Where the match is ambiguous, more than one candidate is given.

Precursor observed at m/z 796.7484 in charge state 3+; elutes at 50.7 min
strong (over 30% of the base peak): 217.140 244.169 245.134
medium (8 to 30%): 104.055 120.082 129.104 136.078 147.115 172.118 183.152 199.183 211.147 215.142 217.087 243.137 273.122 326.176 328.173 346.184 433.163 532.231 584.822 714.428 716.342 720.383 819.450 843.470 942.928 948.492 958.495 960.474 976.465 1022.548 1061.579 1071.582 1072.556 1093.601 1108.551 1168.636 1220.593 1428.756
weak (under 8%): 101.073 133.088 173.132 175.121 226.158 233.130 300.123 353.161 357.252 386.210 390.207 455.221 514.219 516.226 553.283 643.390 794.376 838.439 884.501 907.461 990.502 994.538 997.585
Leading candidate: MITVTNHYPYPLDEANATIPK (99%)
Chemical formula: C108H166N26O33S
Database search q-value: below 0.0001
Neutral mass: 2387.223 Da
What each peak is:
104.055,immonium M
129.104,y1-H2O
136.078,immonium Y
147.115,y1
183.152,internal-PL-CO
211.147,internal-PL
215.142,internal-IT
217.140,a2
226.158,y2-H2O
244.169,y2
245.134,b2
326.176,internal-PLD
328.173,b3-H2O
346.184,b3
353.161,internal-TNH
357.252,y3
390.207,b7-H2O^2
455.221,internal-PLDE
516.226,internal-TNHY
584.822,y11^2
643.390,y6
714.428,y7
843.470,y8
958.495,y9
960.474,b8
1071.582,y10
1072.556,y19^2
1168.636,y11
1220.593,b10
1428.756,y13

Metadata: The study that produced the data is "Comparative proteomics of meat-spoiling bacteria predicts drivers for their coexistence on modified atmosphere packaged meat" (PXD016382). The sample: material: bacterial cells; medium: meat simulation medium; time: exponential growth phase. The protease here was trypsin. Fragmentation was carried out by HCD, with Q Exactive HF-X as the instrument.